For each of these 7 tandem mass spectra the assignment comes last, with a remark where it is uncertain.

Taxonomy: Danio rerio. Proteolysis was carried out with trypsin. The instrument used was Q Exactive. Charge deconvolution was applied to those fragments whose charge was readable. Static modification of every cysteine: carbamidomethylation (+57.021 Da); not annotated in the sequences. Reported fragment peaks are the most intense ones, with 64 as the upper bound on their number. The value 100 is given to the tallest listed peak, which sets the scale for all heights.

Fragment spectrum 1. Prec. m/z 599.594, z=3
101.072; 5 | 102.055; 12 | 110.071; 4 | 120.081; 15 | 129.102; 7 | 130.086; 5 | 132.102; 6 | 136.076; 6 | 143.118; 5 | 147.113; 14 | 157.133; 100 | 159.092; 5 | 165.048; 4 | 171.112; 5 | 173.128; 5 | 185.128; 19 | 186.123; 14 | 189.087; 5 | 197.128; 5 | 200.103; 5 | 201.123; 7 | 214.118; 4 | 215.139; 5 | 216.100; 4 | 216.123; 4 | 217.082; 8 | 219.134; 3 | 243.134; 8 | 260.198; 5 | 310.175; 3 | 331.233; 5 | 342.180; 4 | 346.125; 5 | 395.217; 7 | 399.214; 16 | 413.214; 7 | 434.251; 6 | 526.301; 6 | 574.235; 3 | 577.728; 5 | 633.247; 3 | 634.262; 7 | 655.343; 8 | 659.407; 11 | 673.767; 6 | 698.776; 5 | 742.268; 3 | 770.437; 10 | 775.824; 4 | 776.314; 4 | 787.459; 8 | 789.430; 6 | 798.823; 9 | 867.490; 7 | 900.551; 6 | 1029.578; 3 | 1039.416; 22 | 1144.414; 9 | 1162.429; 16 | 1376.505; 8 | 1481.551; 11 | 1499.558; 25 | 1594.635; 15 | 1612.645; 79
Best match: AISEELDHALNDMTSI plus a calcium ion in place of two protons (+37.947 Da), site not determined (tentative); or AISEELDHALNDMTSL, carrying a calcium ion in place of two protons (+37.947 Da) at an undetermined site (speculative)
Fragment ions (first sequence):
101.072; 5 ? | 102.055; 12 imm. E | 110.071; 4 imm. H | 120.081; 15 ? | 129.102; 7 ? | 130.086; 5 ? | 132.102; 6 y(1) | 136.076; 6 ? | 143.118; 5 ? | 147.113; 14 ? | 157.133; 100 a(2) | 159.092; 5 ? | 165.048; 4 ? | 171.112; 5 ? | 173.128; 5 ? | 185.128; 19 b(2) | 186.123; 14 ? | 189.087; 5 TS internal | 197.128; 5 ? | 200.103; 5 ? | 201.123; 7 y(2)-18 | 214.118; 4 ? | 215.139; 5 EL-28 internal | 216.100; 4 ? | 216.123; 4 ? | 217.082; 8 SE internal | 219.134; 3 y(2) | 243.134; 8 EL internal | 260.198; 5 ? | 310.175; 3 ? | 331.233; 5 ? | 342.180; 4 ? | 346.125; 5 SEE internal | 395.217; 7 ? | 399.214; 16 ? | 413.214; 7 ? | 434.251; 6 ? | 526.301; 6 ? | 574.235; 3 ? | 577.728; 5 y(10)^2 | 633.247; 3 ? | 634.262; 7 y(11)^2 | 655.343; 8 ? | 659.407; 11 ? | 673.767; 6 b(12)^2 | 698.776; 5 y(12)^2 | 742.268; 3 ? | 770.437; 10 ? | 775.824; 4 ? | 776.314; 4 ? | 787.459; 8 ? | 789.430; 6 ? | 798.823; 9 ? | 867.490; 7 ? | 900.551; 6 ? | 1029.578; 3 ? | 1039.416; 22 y(9) | 1144.414; 9 ? | 1162.429; 16 ? | 1376.505; 8 ? | 1481.551; 11 ? | 1499.558; 25 ? | 1594.635; 15 y(14)-18 | 1612.645; 79 y(14)

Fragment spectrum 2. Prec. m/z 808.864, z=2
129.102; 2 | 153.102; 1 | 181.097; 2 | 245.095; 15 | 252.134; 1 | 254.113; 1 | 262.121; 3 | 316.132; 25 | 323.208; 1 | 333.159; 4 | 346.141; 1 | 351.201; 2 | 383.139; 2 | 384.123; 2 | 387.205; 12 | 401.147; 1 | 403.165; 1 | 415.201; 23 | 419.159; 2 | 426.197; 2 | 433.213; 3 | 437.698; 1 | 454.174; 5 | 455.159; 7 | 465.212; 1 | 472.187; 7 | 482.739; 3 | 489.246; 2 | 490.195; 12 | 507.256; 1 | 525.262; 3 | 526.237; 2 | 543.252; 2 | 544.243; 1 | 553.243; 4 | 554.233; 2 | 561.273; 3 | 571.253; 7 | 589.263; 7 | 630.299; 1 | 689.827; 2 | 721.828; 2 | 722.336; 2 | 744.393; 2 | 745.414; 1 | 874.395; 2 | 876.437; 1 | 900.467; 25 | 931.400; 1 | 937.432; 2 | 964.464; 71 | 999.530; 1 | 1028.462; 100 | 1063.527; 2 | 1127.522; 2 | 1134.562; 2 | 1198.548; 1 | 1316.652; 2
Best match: SSPM(+15.99)AVPGPM(+31.99)GPMGPR (tentative)
Fragment ions:
129.102; 2 ? | 153.102; 1 ? | 181.097; 2 ? | 245.095; 15 ? | 252.134; 1 PGP internal | 254.113; 1 b(3)-18 | 262.121; 3 ? | 316.132; 25 PM(+15.99)A internal | 323.208; 1 ? | 333.159; 4 ? | 346.141; 1 ? | 351.201; 2 VPGP internal | 383.139; 2 ? | 384.123; 2 ? | 387.205; 12 ? | 401.147; 1 b(4)-18 | 403.165; 1 SPM(+15.99)A internal | 415.201; 23 PM(+15.99)AV internal | 419.159; 2 b(4) | 426.197; 2 b(5)-64 | 433.213; 3 ? | 437.698; 1 y(8)^2 | 454.174; 5 ? | 455.159; 7 ? | 465.212; 1 ? | 472.187; 7 b(5)-18 | 482.739; 3 ? | 489.246; 2 ? | 490.195; 12 b(5) | 507.256; 1 ? | 525.262; 3 b(6)-64 | 526.237; 2 ? | 543.252; 2 ? | 544.243; 1 ? | 553.243; 4 ? | 554.233; 2 ? | 561.273; 3 ? | 571.253; 7 b(6)-18 | 589.263; 7 b(6) | 630.299; 1 ? | 689.827; 2 y(14)-64^2 | 721.828; 2 y(14)^2 | 722.336; 2 y(14)^2+i | 744.393; 2 ? | 745.414; 1 ? | 874.395; 2 y(8) | 876.437; 1 ? | 900.467; 25 ? | 931.400; 1 y(9) | 937.432; 2 ? | 964.464; 71 ? | 999.530; 1 ? | 1028.462; 100 y(10) | 1063.527; 2 ? | 1127.522; 2 y(11) | 1134.562; 2 ? | 1198.548; 1 y(12) | 1316.652; 2 ?

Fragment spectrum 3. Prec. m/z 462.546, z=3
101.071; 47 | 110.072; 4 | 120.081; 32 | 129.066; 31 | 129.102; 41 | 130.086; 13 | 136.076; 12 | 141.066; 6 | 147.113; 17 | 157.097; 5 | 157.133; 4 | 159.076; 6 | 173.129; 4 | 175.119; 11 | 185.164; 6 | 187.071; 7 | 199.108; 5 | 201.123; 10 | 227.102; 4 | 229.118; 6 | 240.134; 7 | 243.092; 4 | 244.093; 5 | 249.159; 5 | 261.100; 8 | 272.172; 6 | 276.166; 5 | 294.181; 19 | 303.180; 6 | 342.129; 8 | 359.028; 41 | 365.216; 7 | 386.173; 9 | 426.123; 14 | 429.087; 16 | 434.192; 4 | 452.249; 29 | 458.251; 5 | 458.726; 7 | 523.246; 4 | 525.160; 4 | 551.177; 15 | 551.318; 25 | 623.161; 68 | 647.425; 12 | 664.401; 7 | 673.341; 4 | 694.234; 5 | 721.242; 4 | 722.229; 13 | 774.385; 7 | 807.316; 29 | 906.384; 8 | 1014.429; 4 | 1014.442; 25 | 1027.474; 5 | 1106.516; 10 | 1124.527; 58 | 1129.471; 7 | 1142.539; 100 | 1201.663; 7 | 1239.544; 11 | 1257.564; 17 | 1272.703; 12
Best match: GADPEDVIVSAFK with a calcium ion in place of two protons (+37.947 Da); the site is not settled (good)
Fragment ions:
101.071; 47 a(2) | 110.072; 4 ? | 120.081; 32 imm. F | 129.066; 31 b(2) | 129.102; 41 y(1)-18 | 130.086; 13 y(1)-17 | 136.076; 12 ? | 141.066; 6 SA-18 internal | 147.113; 17 y(1) | 157.097; 5 ? | 157.133; 4 ? | 159.076; 6 SA internal | 173.129; 4 ? | 175.119; 11 ? | 185.164; 6 ? | 187.071; 7 AD internal | 199.108; 5 PE-28 internal | 201.123; 10 ? | 227.102; 4 PE internal | 229.118; 6 ? | 240.134; 7 ? | 243.092; 4 ? | 244.093; 5 b(3) | 249.159; 5 ? | 261.100; 8 ? | 272.172; 6 ? | 276.166; 5 y(5)^2 | 294.181; 19 y(2) | 303.180; 6 ? | 342.129; 8 DPE internal | 359.028; 41 ? | 365.216; 7 y(3) | 386.173; 9 ? | 426.123; 14 ? | 429.087; 16 ? | 434.192; 4 ? | 452.249; 29 y(4) | 458.251; 5 ? | 458.726; 7 y(8)^2 | 523.246; 4 y(9)^2 | 525.160; 4 ? | 551.177; 15 ? | 551.318; 25 y(5) | 623.161; 68 b(6) | 647.425; 12 ? | 664.401; 7 y(6) | 673.341; 4 ? | 694.234; 5 a(7) | 721.242; 4 ? | 722.229; 13 b(7) | 774.385; 7 ? | 807.316; 29 ? | 906.384; 8 ? | 1014.429; 4 ? | 1014.442; 25 ? | 1027.474; 5 y(9)-18 | 1106.516; 10 ? | 1124.527; 58 y(10)-18 | 1129.471; 7 ? | 1142.539; 100 y(10) | 1201.663; 7 ? | 1239.544; 11 ? | 1257.564; 17 y(11) | 1272.703; 12 ?

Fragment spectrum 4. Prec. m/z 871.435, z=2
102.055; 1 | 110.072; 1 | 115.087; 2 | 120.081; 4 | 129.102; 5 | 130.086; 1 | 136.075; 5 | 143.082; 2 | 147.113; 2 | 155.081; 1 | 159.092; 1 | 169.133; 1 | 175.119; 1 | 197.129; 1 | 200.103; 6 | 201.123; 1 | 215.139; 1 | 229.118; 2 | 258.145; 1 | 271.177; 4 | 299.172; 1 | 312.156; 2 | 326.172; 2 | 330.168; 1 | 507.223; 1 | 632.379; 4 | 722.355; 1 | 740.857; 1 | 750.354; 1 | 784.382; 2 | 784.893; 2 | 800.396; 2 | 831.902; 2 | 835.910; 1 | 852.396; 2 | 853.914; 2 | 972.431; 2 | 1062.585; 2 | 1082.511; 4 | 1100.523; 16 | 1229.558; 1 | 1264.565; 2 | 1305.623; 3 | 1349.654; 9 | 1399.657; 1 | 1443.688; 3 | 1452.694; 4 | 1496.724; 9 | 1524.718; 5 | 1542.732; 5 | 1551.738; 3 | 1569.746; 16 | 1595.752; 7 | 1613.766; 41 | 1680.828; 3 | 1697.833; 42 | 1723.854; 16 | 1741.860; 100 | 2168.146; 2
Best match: AAGVTIEPFWPGLFAK and a calcium ion in place of two protons (+37.947 Da), position not fixed by the fragments (tentative)
Fragment ions:
102.055; 1 ? | 110.072; 1 ? | 115.087; 2 a(2) | 120.081; 4 imm. F | 129.102; 5 y(1)-18 | 130.086; 1 y(1)-17 | 136.075; 5 ? | 143.082; 2 b(2) | 147.113; 2 y(1) | 155.081; 1 ? | 159.092; 1 imm. W | 169.133; 1 ? | 175.119; 1 ? | 197.129; 1 ? | 200.103; 6 b(3) | 201.123; 1 y(2)-17 | 215.139; 1 ? | 229.118; 2 ? | 258.145; 1 ? | 271.177; 4 a(4) | 299.172; 1 b(4) | 312.156; 2 ? | 326.172; 2 ? | 330.168; 1 ? | 507.223; 1 ? | 632.379; 4 y(6) | 722.355; 1 y(12)^2 | 740.857; 1 ? | 750.354; 1 ? | 784.382; 2 ? | 784.893; 2 ? | 800.396; 2 y(14)^2 | 831.902; 2 ? | 835.910; 1 y(15)^2 | 852.396; 2 ? | 853.914; 2 ? | 972.431; 2 ? | 1062.585; 2 y(9) | 1082.511; 4 ? | 1100.523; 16 ? | 1229.558; 1 y(10) | 1264.565; 2 b(12) | 1305.623; 3 ? | 1349.654; 9 ? | 1399.657; 1 ? | 1443.688; 3 y(12) | 1452.694; 4 ? | 1496.724; 9 a(14) | 1524.718; 5 b(14) | 1542.732; 5 ? | 1551.738; 3 ? | 1569.746; 16 ? | 1595.752; 7 b(15) | 1613.766; 41 ? | 1680.828; 3 ? | 1697.833; 42 ? | 1723.854; 16 ? | 1741.860; 100 precursor | 2168.146; 2 ?

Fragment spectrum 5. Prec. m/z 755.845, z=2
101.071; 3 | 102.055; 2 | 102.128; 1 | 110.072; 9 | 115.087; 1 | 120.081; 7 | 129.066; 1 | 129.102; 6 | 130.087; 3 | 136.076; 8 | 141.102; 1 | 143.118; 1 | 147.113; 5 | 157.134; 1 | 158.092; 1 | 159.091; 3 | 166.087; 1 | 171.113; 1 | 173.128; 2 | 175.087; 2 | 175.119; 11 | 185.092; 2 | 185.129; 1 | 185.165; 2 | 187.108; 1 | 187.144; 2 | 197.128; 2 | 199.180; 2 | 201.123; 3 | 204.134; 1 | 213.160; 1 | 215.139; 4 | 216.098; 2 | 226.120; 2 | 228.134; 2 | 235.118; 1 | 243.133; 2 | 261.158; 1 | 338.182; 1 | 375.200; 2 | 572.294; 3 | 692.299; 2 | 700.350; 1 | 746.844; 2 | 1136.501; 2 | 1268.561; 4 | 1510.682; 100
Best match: no reliable match

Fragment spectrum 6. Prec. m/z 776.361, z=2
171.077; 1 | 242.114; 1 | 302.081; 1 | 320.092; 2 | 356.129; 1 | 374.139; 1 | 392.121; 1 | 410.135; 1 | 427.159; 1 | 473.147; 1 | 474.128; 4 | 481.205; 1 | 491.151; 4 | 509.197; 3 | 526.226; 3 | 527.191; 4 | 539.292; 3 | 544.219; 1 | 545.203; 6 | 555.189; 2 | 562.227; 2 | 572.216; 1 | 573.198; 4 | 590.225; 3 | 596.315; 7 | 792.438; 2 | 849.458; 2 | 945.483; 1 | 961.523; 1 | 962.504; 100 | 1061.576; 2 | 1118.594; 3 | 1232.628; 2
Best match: DGM(+15.99)NGVP(+15.99)GPVGPP(+15.99)GPR (fair)
Fragment ions:
171.077; 1 P(+15.99)G internal | 242.114; 1 ? | 302.081; 1 b(3)-18 | 320.092; 2 b(3) | 356.129; 1 ? | 374.139; 1 ? | 392.121; 1 ? | 410.135; 1 ? | 427.159; 1 b(5)-64 | 473.147; 1 b(5)-18 | 474.128; 4 b(5)-17 | 481.205; 1 ? | 491.151; 4 b(5) | 509.197; 3 ? | 526.226; 3 b(6)-64 | 527.191; 4 ? | 539.292; 3 y(5) | 544.219; 1 ? | 545.203; 6 ? | 555.189; 2 ? | 562.227; 2 a(6) | 572.216; 1 b(6)-18 | 573.198; 4 b(6)-17 | 590.225; 3 b(6) | 596.315; 7 y(6) | 792.438; 2 y(8) | 849.458; 2 y(9) | 945.483; 1 y(10)-17 | 961.523; 1 ? | 962.504; 100 y(10) | 1061.576; 2 y(11) | 1118.594; 3 y(12) | 1232.628; 2 y(13)

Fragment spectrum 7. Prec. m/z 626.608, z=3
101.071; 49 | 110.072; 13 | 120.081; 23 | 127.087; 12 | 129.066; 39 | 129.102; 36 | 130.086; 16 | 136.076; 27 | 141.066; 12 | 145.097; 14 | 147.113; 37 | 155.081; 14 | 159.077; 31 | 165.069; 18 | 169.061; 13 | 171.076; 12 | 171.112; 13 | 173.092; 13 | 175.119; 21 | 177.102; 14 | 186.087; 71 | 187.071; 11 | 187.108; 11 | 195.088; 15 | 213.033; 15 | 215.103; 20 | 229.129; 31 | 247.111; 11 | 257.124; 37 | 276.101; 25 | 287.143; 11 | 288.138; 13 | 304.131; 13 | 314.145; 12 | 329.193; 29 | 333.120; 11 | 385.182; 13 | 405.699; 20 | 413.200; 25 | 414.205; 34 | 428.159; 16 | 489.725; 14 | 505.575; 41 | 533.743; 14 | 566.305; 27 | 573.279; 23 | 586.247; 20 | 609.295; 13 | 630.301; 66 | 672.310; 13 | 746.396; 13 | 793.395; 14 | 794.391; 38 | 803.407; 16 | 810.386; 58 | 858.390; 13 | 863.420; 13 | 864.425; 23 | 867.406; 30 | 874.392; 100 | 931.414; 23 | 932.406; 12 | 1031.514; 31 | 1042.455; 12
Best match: AGGAQMGVM(+15.99)QGPM(+15.99)GPM(+15.99)GPR (speculative); or AGGAQMGVM(+15.99)QGP(+15.99)MGPM(+15.99)GPR (speculative); or AGGAQMGVM(+15.99)QGPM(+15.99)GP(+15.99)MGPR (speculative); or AGGAQMGVM(+15.99)QGP(+15.99)MGP(+15.99)MGPR (speculative)
Fragment ions (first sequence):
101.071; 49 a(2) | 110.072; 13 ? | 120.081; 23 ? | 127.087; 12 ? | 129.066; 39 b(2) | 129.102; 36 ? | 130.086; 16 ? | 136.076; 27 ? | 141.066; 12 ? | 145.097; 14 ? | 147.113; 37 ? | 155.081; 14 ? | 159.077; 31 ? | 165.069; 18 ? | 169.061; 13 ? | 171.076; 12 ? | 171.112; 13 ? | 173.092; 13 ? | 175.119; 21 y(1) | 177.102; 14 ? | 186.087; 71 b(3) | 187.071; 11 ? | 187.108; 11 ? | 195.088; 15 ? | 213.033; 15 ? | 215.103; 20 ? | 229.129; 31 a(4) | 247.111; 11 ? | 257.124; 37 b(4) | 276.101; 25 ? | 287.143; 11 y(5)^2 | 288.138; 13 MGV internal | 304.131; 13 GVM(+15.99) internal | 314.145; 12 GGAQ internal | 329.193; 29 y(3) | 333.120; 11 M(+15.99)QG internal | 385.182; 13 b(5) | 405.699; 20 ? | 413.200; 25 ? | 414.205; 34 ? | 428.159; 16 ? | 489.725; 14 ? | 505.575; 41 ? | 533.743; 14 ? | 566.305; 27 y(6)-64 | 573.279; 23 y(5) | 586.247; 20 ? | 609.295; 13 ? | 630.301; 66 y(6) | 672.310; 13 b(8) | 746.396; 13 ? | 793.395; 14 ? | 794.391; 38 ? | 803.407; 16 ? | 810.386; 58 y(8)-64 | 858.390; 13 ? | 863.420; 13 ? | 864.425; 23 ? | 867.406; 30 ? | 874.392; 100 y(8) | 931.414; 23 y(9) | 932.406; 12 ? | 1031.514; 31 ? | 1042.455; 12 y(10)-17